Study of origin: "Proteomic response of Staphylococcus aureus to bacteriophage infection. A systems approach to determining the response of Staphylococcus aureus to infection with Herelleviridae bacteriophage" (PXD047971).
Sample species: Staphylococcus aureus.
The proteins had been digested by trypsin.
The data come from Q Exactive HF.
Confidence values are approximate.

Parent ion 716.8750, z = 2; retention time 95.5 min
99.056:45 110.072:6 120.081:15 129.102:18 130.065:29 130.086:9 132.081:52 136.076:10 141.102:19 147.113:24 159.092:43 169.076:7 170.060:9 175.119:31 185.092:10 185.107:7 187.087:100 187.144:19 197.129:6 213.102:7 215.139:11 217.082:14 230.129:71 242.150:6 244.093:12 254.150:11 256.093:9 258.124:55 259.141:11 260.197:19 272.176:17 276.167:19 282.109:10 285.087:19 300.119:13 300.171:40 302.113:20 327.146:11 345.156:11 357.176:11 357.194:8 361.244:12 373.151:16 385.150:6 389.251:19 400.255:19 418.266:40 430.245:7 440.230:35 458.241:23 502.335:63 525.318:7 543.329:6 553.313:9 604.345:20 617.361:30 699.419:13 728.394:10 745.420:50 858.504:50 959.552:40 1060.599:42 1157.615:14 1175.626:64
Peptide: AWDTTLQDIITR (99%)
Elemental formula: C63H101N17O21
Calculated mass: 1431.7358 Da
Precursor error: -0.2 ppm
Share of listed intensity explained: 51%
Protein match: Valine--tRNA ligase (valS, Q931Q1)
Protein positions: 55-66
Organism: Staphylococcus aureus
Observed mass: 1431.735 Da
Cleavage: one end was not made by the enzyme
Fragment annotation: 230.129 = a2, 1175.626 = y10, 502.335 = y4, 258.124 = b2, 745.420 = y6, 858.504 = y7, 159.092 = immonium W, 1060.599 = y9, 959.552 = y8, 175.119 = y1, 617.361 = y5, 302.113 = internal-WD, 187.144 = internal-TL-CO, 389.251 = y3, 276.167 = y2, 373.151 = b3, 1157.615 = y10-H2O, 217.082 = internal-DT, 244.093 = internal-QD, 357.176 = internal-LQD, 215.139 = internal-TL, 259.141 = y2-NH3, 345.156 = a3, 728.394 = y6-NH3, 197.129 = internal-TL-H2O, 242.150 = internal-LQ